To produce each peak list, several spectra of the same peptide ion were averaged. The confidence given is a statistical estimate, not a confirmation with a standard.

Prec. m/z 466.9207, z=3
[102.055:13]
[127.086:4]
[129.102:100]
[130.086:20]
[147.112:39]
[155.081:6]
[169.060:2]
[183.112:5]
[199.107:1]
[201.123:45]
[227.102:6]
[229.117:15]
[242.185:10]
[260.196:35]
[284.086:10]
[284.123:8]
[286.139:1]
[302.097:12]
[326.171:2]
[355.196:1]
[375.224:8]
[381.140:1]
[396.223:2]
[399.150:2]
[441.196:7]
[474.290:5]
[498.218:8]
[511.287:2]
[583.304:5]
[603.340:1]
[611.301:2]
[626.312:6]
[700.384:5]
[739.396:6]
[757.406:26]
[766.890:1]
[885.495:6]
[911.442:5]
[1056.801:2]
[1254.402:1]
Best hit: VEGDIKGPEVDIK (secure)
PTMs: none
Chemical formula: C61H103N15O22
Calculated monoisotopic mass: 1397.7402 Da
Stretches of unproven order: V1-E2, D4-I5, P8-E9
Peak annotations: imm E (102.055) | int GP-CO (127.086) | y1-H2O (129.102) | y1-NH3 (130.086) | y1 (147.112) | int GP (155.081) | int PE-CO (199.107) | a2 (201.123) | int PE (227.102) | b2 (229.117) | y2-H2O (242.185) | y2 (260.196) | int EGD-H2O (284.086) | int GPE (284.123) | b3 (286.139) | int EGD (302.097) | int PEV (326.171) | y3 (375.224) | int PEVD (441.196) | y4 (474.290) | y6 (700.384) | y7-H2O (739.396) | y7 (757.406) | y8 (885.495)

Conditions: Source species: Mus musculus. Fragmentation type: HCD.